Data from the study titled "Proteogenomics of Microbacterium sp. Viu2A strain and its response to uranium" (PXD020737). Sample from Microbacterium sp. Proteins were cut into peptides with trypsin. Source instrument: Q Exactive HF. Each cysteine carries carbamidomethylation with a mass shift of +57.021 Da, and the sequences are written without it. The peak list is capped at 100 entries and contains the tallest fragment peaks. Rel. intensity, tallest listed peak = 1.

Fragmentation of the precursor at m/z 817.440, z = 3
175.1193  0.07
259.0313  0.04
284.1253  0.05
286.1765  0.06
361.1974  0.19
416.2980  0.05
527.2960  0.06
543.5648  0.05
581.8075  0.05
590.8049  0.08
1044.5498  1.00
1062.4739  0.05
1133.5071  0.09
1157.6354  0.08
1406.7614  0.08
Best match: KVTVVDHADTNLLPGEMVDLKR (prob. 0.60)
Observed mass: 2449.298 Da
Matched peaks: y1 (175.12); y3 (416.30); y9 (1044.55); y10 (1157.64); b11++ (590.80); b13 (1406.76); internal PGE (284.13)